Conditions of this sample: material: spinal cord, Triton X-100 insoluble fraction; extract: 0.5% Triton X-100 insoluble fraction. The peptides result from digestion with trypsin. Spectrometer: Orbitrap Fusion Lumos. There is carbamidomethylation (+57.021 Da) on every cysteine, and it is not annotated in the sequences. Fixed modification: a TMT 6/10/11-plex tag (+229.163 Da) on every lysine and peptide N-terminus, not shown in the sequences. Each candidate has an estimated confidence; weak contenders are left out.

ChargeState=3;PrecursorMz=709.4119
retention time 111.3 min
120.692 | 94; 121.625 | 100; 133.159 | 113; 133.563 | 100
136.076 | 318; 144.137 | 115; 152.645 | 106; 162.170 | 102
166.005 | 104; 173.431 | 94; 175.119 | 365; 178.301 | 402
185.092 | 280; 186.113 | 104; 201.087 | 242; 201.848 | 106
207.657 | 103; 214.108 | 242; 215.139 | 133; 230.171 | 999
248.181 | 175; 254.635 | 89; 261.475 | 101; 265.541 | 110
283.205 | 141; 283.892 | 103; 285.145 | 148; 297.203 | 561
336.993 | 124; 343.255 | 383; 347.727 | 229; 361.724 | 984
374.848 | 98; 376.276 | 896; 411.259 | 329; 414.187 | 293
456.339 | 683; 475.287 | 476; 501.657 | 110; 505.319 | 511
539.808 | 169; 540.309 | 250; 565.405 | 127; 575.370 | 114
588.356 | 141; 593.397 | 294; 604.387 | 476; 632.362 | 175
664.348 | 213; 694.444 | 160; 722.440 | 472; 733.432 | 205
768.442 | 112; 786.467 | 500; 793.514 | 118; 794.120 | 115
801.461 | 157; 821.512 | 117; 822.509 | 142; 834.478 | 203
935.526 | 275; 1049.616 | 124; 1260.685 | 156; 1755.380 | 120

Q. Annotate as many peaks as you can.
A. {"y1+ +K": 376.276, "y2+ +E": 505.319, "y3+ +V": 604.387, "y4+ +E": 733.432, "y5+ +T": 834.478, "y6+ +T": 935.526, "b1+ +L": 343.255, "b2+ +L": 456.339, "b3+ +H": 593.397, "b3++": 297.203, "b4+ +E": 722.440, "b4++": 361.724, "b5+ +V": 821.512, "b5++": 411.259, "b6++ +Q": 475.287, "b7++ +E": 539.808, "a3+": 565.405, "a4+": 694.444, "a5+": 793.514, "int. LT": 215.139, "cleaved tag": 230.171}

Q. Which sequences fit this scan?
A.
1. LLHEVQELTTEVEK	high, 99%

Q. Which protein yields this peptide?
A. Dynactin subunit 2 (Dctn2, Q99KJ8), residues 106 to 119.

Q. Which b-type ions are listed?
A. b1, b2, b3, b4, b5, b6 and b7.